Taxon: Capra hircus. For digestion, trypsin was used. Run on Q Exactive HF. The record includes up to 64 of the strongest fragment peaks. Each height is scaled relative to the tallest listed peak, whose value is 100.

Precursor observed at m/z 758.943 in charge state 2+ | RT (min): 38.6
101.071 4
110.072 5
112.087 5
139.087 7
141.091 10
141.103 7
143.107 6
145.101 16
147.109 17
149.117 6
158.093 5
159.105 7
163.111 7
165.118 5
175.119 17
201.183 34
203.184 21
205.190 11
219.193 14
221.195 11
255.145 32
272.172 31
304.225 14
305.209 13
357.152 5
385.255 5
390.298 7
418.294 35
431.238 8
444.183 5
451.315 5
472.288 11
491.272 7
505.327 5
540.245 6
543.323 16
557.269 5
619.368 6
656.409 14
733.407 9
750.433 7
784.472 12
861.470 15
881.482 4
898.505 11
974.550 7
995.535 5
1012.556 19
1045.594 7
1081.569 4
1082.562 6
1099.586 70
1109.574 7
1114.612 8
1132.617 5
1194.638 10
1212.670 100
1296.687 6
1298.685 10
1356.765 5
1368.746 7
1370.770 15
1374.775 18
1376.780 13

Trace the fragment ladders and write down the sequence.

Given a precursor m/z of 758.943 and a charge of 2+, the neutral mass equals 1515.871 Da.

From a start of water plus a proton (19.018), the y ions read from the C-terminal end:
y1 175.119: +156.101 = R
y2 272.172: +97.053 = P
y3 385.255: +113.083 = L/I
y4 472.288: +87.033 = S
y5 543.323: +71.035 = A
y6 656.409: +113.086 = L/I
y7 784.472: +128.063 = Q
y8 898.505: +114.033 = N
y9 1012.556: +114.051 = N
y10 1099.586: +87.030 = S
How far from the last y ion to MH+? 417.29 = L/I with the terminal +304.21

The b series goes from the N-terminus, and its starting value is a proton (1.007):
b1 418.294: +417.287 = L/I with the terminal +304.21
b2 505.327: +87.033 = S
b3 619.368: +114.041 = N
b4 733.407: +114.039 = N
b5 861.470: +128.063 = Q
b6 974.550: +113.080 = L/I
b7 1045.594: +71.044 = A
b8 1132.617: +87.023 = S
(MH+ - H2O) less the final b ion: 366.25 = unidentified residues

[iTRAQ8plex]-LSNNQLASLPR, calculated mass 1515.868 Da, is the peptide that was matched. Note that the steps do not separate L from I.

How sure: 0.99
Ions assigned:
m/z 1099.586: y10
m/z 418.294: b1
m/z 255.145: y2-17
m/z 272.172: y2
m/z 1012.556: y9
m/z 175.119: y1
m/z 543.323: y5
m/z 861.470: b5
m/z 656.409: y6
m/z 784.472: y7
m/z 898.505: y8
m/z 472.288: y4
m/z 733.407: b4
m/z 1114.612: b8-18
m/z 750.433: precursor-17^2
m/z 390.298: a1
m/z 974.550: b6
m/z 1045.594: b7
m/z 619.368: b3
m/z 1082.562: y10-17
m/z 385.255: y3
m/z 505.327: b2
m/z 112.087: immonium R-17
m/z 1132.617: b8
m/z 158.093: y1-17
m/z 357.152: internal-NNQ
m/z 444.183: internal-SNNQ
m/z 995.535: y9-17
m/z 1081.569: y10-18
m/z 881.482: y8-17
m/z 101.071: immonium Q